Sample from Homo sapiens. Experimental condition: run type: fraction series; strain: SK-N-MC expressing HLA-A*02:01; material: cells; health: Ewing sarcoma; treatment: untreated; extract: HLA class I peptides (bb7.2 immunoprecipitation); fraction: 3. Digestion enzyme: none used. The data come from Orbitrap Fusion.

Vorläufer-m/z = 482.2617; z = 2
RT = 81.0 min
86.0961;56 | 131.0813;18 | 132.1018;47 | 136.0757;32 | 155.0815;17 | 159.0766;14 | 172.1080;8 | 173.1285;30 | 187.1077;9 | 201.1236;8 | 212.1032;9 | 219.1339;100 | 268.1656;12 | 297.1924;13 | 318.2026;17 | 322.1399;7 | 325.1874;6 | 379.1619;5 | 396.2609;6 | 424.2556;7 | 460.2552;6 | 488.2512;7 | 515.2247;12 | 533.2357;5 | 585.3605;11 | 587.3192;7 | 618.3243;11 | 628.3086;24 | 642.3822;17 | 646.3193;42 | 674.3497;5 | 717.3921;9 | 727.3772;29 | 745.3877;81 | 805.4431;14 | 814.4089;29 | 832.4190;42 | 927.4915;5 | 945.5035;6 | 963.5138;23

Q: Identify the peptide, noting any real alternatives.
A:
1) SAYGPGLVSI, 0.99

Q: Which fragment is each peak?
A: 132.1018 [y1]; 219.1339 [y2]; 318.2026 [y3]; 585.3605 [y6]; 642.3822 [y7]; 805.4431 [y8]; 159.0766 [b2]; 322.1399 [b3]; 379.1619 [b4]; 533.2357 [b6]; 646.3193 [b7]; 745.3877 [b8]; 832.4190 [b9]; 201.1236 [y2-H2O]; 515.2247 [b6-H2O]; 628.3086 [b7-H2O]; 727.3772 [b8-H2O]; 814.4089 [b9-H2O]; 131.0813 [a2]; 618.3243 [a7]; 717.3921 [a8]; 963.5138 [parent]; 155.0815 [int. GP]; 187.1077 [int. VS]; 212.1032 [int. GPG]; 268.1656 [int. PGL]; 325.1874 [int. GPGL]; 86.0961 [Imm-L/I]; 136.0757 [Imm-Y]

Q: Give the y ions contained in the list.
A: y1, y2, y3, y6, y7 and y8.

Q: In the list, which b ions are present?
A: b2, b3, b4, b6, b7, b8 and b9.